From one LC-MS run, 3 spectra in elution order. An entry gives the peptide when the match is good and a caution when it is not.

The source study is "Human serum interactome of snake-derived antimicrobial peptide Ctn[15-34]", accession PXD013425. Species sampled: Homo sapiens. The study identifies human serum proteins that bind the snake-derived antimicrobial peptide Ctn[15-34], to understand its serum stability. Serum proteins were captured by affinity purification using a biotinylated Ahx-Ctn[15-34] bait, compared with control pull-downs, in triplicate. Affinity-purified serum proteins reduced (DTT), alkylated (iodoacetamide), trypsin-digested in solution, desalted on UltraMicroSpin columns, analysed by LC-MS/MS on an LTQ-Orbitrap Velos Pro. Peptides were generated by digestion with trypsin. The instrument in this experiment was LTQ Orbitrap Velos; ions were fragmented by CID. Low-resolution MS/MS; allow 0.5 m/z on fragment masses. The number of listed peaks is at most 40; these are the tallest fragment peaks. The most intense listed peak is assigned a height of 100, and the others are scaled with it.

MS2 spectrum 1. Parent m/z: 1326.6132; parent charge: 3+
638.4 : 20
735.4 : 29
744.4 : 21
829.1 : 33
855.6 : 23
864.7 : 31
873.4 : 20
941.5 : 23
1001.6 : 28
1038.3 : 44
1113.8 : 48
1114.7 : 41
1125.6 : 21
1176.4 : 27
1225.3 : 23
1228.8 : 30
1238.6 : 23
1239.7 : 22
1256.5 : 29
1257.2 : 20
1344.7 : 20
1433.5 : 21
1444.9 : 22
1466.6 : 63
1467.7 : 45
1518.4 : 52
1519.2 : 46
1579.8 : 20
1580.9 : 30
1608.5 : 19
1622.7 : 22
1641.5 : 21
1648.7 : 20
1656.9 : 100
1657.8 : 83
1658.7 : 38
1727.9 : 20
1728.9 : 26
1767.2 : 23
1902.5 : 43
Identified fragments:
mz,ion
873.4,y8
1001.6,y9
1114.7,y10
1344.7,y12
1657.8,y15
1728.9,y16
1256.5,y23^2
1622.7,y30^2
735.4,b6
1038.3,b9
1238.6,b11
1466.6,b13
1579.8,b14
1767.2,b32^2
1902.5,b35^2
1648.7,b15-H2O
1608.5,b29-H2O^2
1125.6,b10 or b20^2
1467.7,b13+i
1658.7,y15+i
Putative peptide: YRGDQDATMSILDISMM[Oxidation]TGFAPDTDDLKQLAN[Deamidated]GVDR
Posterior probability: 0.55
Next best: YRGDQDATMSILDISMM[Oxidation]TGFAPDTDDLKQ[Deamidated]LANGVDR (confidence 0.15); YRGDQDATMSILDISM[Oxidation]MTGFAPDTDDLKQ[Deamidated]LANGVDR (confidence 0.15); other (confidence 0.15)
These differ only in where the modification sits.
Organism: Homo sapiens
Observed mass: 3976.818 Da

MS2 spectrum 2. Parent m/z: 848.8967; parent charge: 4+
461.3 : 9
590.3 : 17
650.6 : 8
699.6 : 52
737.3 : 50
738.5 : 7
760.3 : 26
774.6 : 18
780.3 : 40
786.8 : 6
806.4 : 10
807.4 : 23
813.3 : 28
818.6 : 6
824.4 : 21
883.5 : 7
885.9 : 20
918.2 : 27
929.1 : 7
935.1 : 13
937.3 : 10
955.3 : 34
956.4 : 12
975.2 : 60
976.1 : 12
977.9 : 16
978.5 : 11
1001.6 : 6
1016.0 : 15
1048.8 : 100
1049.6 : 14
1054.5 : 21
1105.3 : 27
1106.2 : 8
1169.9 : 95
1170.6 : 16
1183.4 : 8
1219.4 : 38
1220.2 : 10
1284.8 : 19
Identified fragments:
mz,ion
461.3,y4
590.3,y5
737.3,y6
824.4,y7
955.3,y8
1054.5,y9
1183.4,y10
786.8,b14^2
918.2,b16^2
975.2,b17^2
650.6,b17^3
1048.8,b18^2
699.6,b18^3
1105.3,b19^2
1169.9,b20^2
780.3,b20^3
1219.4,b21^2
813.3,b21^3
1284.8,b22^2
885.9,b23^3
977.9,b25^3
1016.0,b26^3
806.4,y7-H2O
937.3,y8-H2O
1001.6,b9-NH3
935.1,b24^3 or y24-H2O^3
738.5,y6+i
956.4,y8+i
Putative peptide: GRFPLYNLGFGHNVDFNFLEVMSM[Oxidation]ENN[Deamidated]GR picked at isotope +1
Posterior probability: 0.85
Next best: other (confidence 0.15)
Organism: Homo sapiens
Observed mass: 3391.558 Da (M+1 peak)
Order taken from the database: G1-V14, D15-F16, N27-R29

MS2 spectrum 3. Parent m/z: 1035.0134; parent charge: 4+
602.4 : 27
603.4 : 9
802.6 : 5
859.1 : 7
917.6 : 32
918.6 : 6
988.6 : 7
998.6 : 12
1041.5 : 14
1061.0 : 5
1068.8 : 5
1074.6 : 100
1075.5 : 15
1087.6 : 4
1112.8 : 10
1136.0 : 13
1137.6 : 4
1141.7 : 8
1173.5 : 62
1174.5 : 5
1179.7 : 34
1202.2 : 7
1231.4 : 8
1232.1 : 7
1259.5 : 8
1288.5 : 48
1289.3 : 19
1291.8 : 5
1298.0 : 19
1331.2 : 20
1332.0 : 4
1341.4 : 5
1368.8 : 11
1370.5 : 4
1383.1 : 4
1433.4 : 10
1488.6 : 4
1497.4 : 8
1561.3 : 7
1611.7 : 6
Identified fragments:
mz,ion
602.4,y6
802.6,y8
917.6,y9
1074.6,b19^2
1231.4,b22^2
1288.5,b23^2
1497.4,b26^2
1561.3,b27^2
1041.5,b27^3
1112.8,b29^3
1179.7,b31^3
1331.2,b36^3
998.6,y10-H2O or b26^3
1141.7,b30^3 or y31^3
603.4,y6+i
918.6,y9+i
Putative peptide: NNNEKDM[Oxidation]ALTAFVLISLQEAKDIC[Carbamidomethyl]EEQVN[Deamidated]SLPGSITK
Posterior probability: 0.45
Next best: NN[Deamidated]NEKDM[Oxidation]ALTAFVLISLQEAKDIC[Carbamidomethyl]EEQVNSLPGSITK (confidence 0.10); NNN[Deamidated]EKDM[Oxidation]ALTAFVLISLQEAKDIC[Carbamidomethyl]EEQVNSLPGSITK (confidence 0.10); N[Deamidated]NNEKDM[Oxidation]ALTAFVLISLQEAKDIC[Carbamidomethyl]EEQVNSLPGSITK (confidence 0.10); other (confidence 0.25)
These differ only in where the modification sits.
Observed mass: 4136.024 Da